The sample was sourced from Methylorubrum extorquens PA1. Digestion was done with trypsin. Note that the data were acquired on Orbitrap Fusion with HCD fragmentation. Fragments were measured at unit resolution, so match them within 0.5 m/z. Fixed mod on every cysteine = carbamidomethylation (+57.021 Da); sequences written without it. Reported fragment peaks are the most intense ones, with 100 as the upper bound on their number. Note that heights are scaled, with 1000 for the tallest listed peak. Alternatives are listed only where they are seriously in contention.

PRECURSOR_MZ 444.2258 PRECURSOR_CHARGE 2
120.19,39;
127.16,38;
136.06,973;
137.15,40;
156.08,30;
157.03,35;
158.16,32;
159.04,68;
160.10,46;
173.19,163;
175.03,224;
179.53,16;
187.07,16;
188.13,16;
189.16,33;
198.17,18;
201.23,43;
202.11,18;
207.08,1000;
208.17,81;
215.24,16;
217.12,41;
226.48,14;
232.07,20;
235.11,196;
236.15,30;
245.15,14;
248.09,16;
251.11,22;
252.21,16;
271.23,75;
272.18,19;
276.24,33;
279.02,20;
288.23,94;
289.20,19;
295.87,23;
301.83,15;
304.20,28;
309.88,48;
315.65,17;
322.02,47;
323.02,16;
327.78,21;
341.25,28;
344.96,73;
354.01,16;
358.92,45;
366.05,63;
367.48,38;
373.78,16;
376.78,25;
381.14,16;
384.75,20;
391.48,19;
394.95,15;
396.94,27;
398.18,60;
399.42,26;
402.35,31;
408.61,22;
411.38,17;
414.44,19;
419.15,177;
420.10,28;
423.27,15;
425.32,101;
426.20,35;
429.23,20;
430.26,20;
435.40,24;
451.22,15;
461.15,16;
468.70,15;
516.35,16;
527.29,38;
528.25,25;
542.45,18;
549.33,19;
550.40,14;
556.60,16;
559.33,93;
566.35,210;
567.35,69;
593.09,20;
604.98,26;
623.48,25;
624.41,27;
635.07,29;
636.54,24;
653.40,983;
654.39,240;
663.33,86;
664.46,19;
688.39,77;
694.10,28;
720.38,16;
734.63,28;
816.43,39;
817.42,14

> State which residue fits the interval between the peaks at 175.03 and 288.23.
Gap: 113.20 | Match: leucine or isoleucine (L/I) | Residue mass: 113.08

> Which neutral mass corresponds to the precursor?
Take the m/z, subtract 1.00728, multiply what remains by 2, and you get 886.437 Da.

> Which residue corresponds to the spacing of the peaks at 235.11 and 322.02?
The match is serine (S): gap 86.91, residue mass 87.03.

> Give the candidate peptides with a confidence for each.
AYSFMIR
Reliability: 0.99

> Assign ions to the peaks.
175.03 is y1, 288.23 is y2, 419.15 is y3, 566.35 is y4, 653.40 is y5, 816.43 is y6, 235.11 is b2, 322.02 is b3, 271.23 is y2-17, 217.12 is b2-18, 304.20 is b3-18, 207.08 is a2, 120.19 is Imm-F, 136.06 is Imm-Y, 420.10 is y3 13C, 567.35 is y4 13C, 654.39 is y5 13C, 817.42 is y6 13C

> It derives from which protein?
Sulfite reductase [NADPH] hemoprotein beta-component (cysI, A9W4X6), residues 107 to 113.